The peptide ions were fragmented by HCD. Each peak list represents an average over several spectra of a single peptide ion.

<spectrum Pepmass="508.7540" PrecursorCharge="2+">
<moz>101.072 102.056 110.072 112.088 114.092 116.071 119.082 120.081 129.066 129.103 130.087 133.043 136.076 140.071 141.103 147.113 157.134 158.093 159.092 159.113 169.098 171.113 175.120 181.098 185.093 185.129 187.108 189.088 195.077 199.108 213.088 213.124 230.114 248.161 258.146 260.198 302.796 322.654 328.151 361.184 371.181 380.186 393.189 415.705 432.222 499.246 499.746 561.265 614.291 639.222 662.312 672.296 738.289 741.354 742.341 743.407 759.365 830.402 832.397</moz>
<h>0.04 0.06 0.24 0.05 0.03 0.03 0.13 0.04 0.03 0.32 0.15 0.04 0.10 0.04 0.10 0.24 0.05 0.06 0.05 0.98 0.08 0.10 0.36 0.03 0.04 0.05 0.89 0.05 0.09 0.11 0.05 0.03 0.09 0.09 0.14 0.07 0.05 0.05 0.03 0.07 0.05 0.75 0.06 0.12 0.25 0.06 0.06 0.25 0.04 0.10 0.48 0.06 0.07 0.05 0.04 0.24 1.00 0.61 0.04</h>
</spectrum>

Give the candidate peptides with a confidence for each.
SVAPTEAGER - 99%

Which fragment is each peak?
y1+	175.120
y3+	361.184
y4+	432.222
y5+	561.265
y6+	662.312
y7+	759.365
y7++	380.186
y8+	830.402
y8++	415.705
b2+	187.108
b3+	258.146
y1-NH3+	158.093
y6-H2O++	322.654
y7-H2O+	741.354
y7-NH3+	742.341
y7-H2O++	371.181
b2-H2O+	169.098
a2+	159.113
parent-H2O++	499.746
int(AG-CO)	101.072
int(AG)	129.066
int(VA)	171.113
int(PT-H2O)	181.098
int(PT)	199.108
int(PTE)	328.151
imm E	102.056
imm R-NH3	112.088

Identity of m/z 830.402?
The peak at m/z 830.402 is the ion y8+, which here means the last 8 residues (APTEAGER), charge 1+.